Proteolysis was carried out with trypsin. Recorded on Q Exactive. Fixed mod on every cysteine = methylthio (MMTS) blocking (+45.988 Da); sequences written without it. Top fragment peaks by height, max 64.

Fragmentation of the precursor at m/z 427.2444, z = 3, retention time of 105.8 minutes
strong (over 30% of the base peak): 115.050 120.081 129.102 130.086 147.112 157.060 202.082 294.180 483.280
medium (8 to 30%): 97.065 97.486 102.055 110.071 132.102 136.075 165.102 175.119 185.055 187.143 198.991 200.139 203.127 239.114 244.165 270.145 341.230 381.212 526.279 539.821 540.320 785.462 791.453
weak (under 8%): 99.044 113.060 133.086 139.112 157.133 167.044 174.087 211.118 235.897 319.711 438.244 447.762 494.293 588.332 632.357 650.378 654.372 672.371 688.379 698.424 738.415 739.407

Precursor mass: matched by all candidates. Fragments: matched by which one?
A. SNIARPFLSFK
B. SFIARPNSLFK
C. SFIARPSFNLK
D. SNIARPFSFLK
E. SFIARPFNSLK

Answer: A, SNIARPFLSFK.

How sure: 0.99
Identified fragments: {"immonium F": 120.08, "y1-18": 129.10, "y1": 147.11, "b2": 202.08, "y8^2": 483.28, "y1-17": 130.09, "y2": 294.18, "y3": 381.21, "b2-17": 185.06, "y9^2 iso1": 540.32, "y9^2": 539.82, "internal IAR": 341.23, "y7^2": 447.76, "y10-17^2": 588.33, "a2": 174.09, "y6": 738.42, "y4": 494.29}